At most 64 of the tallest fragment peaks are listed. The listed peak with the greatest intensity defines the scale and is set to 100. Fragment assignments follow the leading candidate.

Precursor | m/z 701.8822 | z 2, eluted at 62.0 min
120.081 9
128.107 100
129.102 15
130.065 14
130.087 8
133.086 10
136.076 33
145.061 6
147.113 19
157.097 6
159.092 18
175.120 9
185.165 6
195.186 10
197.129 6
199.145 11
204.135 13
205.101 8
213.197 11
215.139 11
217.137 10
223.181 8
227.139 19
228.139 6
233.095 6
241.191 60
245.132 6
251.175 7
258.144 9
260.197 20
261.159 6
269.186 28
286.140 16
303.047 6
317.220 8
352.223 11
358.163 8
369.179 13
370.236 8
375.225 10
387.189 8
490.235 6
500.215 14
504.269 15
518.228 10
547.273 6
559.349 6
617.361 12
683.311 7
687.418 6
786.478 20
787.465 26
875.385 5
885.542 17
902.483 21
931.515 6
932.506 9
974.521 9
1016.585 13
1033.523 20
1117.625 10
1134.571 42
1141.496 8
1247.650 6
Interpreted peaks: 128.11 (a1) | 129.10 (y1-H2O) | 130.09 (y1-NH3) | 147.11 (y1) | 197.13 (internal-LT-H2O) | 205.10 (internal-TM-CO) | 215.14 (internal-LT) | 233.10 (internal-TM) | 241.19 (a2) | 251.18 (b2-H2O) | 260.20 (y2) | 269.19 (b2) | 286.14 (internal-DGL) | 352.22 (b3-H2O) | 358.16 (internal-IED) | 370.24 (b3) | 375.23 (y3) | 504.27 (y4) | 787.47 (y7) | 902.48 (y8) | 1033.52 (y9) | 1134.57 (y10) | 1247.65 (y11)
Peptide: (ac)-ILTMDGLIEDIK
Estimated confidence: fair, 75%
Neutral mass: 1401.750 Da

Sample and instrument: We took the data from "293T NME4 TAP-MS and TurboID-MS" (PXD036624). Sampled organism(s): Homo sapiens. Conditions of this sample: strain: HEK293T; material: cells; treatment: bait: NME4. For digestion, trypsin was used. Mass spectrometer: Q Exactive HF. Fragmentation method: HCD.